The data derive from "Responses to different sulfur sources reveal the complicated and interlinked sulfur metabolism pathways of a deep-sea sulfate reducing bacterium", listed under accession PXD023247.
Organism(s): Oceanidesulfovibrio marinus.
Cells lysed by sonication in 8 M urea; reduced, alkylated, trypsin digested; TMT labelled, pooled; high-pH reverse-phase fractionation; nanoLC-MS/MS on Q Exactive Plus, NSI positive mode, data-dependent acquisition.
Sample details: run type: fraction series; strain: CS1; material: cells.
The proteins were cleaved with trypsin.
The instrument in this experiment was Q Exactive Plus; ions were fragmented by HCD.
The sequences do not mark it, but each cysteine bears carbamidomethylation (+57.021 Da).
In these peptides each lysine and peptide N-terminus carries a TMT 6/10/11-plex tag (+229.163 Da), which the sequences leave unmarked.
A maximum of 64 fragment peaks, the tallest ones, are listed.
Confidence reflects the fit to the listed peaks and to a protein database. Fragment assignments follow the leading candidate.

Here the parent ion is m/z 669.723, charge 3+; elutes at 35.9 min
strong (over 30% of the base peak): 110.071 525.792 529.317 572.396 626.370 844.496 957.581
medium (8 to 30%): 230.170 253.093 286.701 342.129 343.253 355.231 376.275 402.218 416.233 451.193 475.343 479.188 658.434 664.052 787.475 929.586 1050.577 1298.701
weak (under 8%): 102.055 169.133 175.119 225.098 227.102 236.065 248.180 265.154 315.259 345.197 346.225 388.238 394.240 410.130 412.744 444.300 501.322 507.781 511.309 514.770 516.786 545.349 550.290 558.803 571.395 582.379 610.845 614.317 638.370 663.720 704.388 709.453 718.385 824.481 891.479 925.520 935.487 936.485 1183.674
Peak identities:
mz,ion
102.055,imm E
110.071,imm H
225.098,int. DH-CO
227.102,int. PE
230.170,tag ion
253.093,int. DH
286.701,y3++
315.259,a1
342.129,int. PED
343.253,b1
355.231,y4++
376.275,y1
412.744,y5++
444.300,b2
475.343,y2
479.188,int. PEDH
516.786,y7-H2O++
525.792,y7++
545.349,b3
572.396,y3
610.845,y9++
658.434,b4
663.720,precursor-H2O+++
664.052,precursor-H2O+++ iso1
709.453,y4
718.385,b11++
787.475,b5
824.481,y5
844.496,b6
929.586,a7
957.581,b7
1050.577,y7
1183.674,b9
1298.701,b10
Best hit: ITTIEGIPEDHPVK (confident)
Modified residues: only the fixed ones
Molecular formula: C85[13C]8H153N19[15N]2O27
Backbone bonds with an ion: 12 of 13
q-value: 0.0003